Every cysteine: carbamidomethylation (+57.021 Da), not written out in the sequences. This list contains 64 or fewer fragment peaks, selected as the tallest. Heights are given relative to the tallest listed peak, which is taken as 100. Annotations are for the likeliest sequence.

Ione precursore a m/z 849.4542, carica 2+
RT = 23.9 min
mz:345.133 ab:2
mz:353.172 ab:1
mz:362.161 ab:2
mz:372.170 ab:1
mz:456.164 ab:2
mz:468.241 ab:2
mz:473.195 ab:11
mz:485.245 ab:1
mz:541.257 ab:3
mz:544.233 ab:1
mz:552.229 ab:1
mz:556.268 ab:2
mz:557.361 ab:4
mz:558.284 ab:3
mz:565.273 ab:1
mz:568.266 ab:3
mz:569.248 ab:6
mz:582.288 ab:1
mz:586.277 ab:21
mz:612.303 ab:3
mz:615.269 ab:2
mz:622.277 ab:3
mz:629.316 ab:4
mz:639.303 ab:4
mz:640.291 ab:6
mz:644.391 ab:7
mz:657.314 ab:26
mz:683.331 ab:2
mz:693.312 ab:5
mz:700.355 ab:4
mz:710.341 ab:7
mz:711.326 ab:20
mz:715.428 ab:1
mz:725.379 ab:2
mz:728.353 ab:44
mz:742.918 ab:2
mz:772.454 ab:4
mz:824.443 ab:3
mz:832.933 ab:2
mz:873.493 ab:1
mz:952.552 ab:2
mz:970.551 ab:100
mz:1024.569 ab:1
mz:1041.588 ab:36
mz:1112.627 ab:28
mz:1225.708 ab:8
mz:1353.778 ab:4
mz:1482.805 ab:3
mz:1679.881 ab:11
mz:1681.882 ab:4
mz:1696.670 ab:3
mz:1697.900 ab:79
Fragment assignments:
- b3, 345.133
- b4-NH3, 456.164
- b4, 473.195
- y5, 557.361
- a5, 558.284
- b5-H2O, 568.266
- b5-NH3, 569.248
- b5, 586.277
- a6, 629.316
- b6-H2O, 639.303
- b6-NH3, 640.291
- y6, 644.391
- b6, 657.314
- a7, 700.355
- b7-H2O, 710.341
- b7-NH3, 711.326
- y7, 715.428
- b7, 728.353
- y8, 772.454
- y9, 873.493
- y10, 970.551
- y11-NH3, 1024.569
- y11, 1041.588
- y12, 1112.627
- y13, 1225.708
- y14, 1353.778
- y15, 1482.805
- precursor, 1697.900
Shortlist: {"TNEQLAAPTGASPTLVK": "99%"}
Modifications: none
Mass error: -3.4 ppm
Share of listed intensity explained: 88%
Bonds covered: 11 of 16
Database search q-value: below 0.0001
Species: Periconia digitata
Order not shown by the fragments: T1-N2, P13-K17

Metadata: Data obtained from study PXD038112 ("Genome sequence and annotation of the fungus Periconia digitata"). The sample comes from Periconia digitata. Experimental condition: strain: Y3 (CNCM I-4278); material: mycelium. Cleavage enzyme: trypsin. The mass spectrometer used for acquisition was timsTOF Pro.